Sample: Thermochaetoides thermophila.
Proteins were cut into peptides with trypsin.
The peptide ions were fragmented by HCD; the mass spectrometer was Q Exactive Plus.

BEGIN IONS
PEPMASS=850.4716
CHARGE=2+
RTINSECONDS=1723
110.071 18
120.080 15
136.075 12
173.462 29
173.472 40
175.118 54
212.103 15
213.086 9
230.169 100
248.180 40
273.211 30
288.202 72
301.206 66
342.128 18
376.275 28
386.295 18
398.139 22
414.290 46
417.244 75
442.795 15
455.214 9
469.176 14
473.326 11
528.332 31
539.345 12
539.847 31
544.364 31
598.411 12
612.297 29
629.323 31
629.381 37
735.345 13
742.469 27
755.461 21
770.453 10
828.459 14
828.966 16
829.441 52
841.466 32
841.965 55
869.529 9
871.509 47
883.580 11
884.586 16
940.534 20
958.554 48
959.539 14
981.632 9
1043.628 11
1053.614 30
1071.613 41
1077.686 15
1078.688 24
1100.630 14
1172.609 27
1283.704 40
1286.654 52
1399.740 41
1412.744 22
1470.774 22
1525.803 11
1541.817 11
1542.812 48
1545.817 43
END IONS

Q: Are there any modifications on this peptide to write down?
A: Yes. Modification entry: a TMT 6/10/11-plex tag on the N-terminus.

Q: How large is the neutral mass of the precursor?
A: It is 1698.929 Da, since (m/z − 1.00728) × 2 gives that value.

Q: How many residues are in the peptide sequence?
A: It has 13 residues.

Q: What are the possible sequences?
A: (+229.16)-AINTLESLPDELR (confidence 99%)

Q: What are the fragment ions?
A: 175.118 = y1+ | 213.086 = int PD | 230.169 = tag ion | 273.211 = a1+ | 288.202 = y2+ | 301.206 = b1+ | 342.128 = int PDE | 386.295 = a2+ | 414.290 = b2+ | 417.244 = y3+ | 455.214 = int LPDE | 528.332 = b3+ | 612.297 = y5-NH3+ | 629.323 = y5+ | 629.381 = b4+ | 742.469 = b5+ | 829.441 = y7+ | 841.466 = prec-H2O++ | 841.965 = prec-NH3++ | 871.509 = b6+ | 940.534 = b7-H2O+ | 1043.628 = a8+ | 1053.614 = b8-H2O+ | 1071.613 = b8+ | 1172.609 = y10+ | 1283.704 = b10+ | 1286.654 = y11+ | 1399.740 = y12+ | 1412.744 = b11+

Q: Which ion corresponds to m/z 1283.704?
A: What appears at m/z 1283.704 is b10+, namely the first 10 residues (AINTLESLPD), charge 1+.

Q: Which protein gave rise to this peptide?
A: Presequence protease, mitochondrial (CTHT_0066280, G0SGG8, Chaetomium thermophilum), residues 590 to 602.

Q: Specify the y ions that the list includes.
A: y1, y2, y3, y5, y7, y10, y11 and y12.

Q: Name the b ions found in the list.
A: b1, b2, b3, b4, b5, b6, b8, b10 and b11.